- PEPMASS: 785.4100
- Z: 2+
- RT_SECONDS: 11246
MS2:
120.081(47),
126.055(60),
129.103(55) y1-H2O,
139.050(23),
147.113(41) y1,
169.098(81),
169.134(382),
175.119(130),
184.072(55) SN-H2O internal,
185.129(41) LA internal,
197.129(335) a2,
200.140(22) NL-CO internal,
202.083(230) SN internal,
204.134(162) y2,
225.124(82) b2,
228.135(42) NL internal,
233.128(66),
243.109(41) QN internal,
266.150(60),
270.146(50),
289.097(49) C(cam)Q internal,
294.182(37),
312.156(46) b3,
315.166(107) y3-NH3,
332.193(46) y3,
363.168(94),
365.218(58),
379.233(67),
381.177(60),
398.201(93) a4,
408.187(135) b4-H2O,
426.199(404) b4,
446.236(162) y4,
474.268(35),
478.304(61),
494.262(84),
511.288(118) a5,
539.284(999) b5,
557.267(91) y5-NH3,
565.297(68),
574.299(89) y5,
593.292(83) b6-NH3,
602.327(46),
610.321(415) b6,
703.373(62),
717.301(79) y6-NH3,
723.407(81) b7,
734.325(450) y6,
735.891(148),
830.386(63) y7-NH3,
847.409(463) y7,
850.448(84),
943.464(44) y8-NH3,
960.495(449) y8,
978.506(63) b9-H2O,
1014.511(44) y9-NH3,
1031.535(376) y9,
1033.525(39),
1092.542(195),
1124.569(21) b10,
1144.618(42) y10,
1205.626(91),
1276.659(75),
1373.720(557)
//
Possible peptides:
1. (pyro)-QLSNLALLC(cam)QNQGK (0.99)
PTMs: cyclisation to pyroglutamate on the N-terminus and carbamidomethylation on C9
Calculated monoisotopic mass: 1568.7981 Da
Precursor mass error: +4.7 ppm
Bond coverage: 12 of 13
From protein: Kinesin light chain 2 (KLC2, Q9H0B6)
Position in protein: 326-339
Species: Homo sapiens

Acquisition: The sample was taken from Homo sapiens. Experimental condition: strain: HEK293T; material: cells; method: Q Exactive, data-dependent MS/MS. The proteins had been digested by trypsin. Ion dissociation was performed by HCD.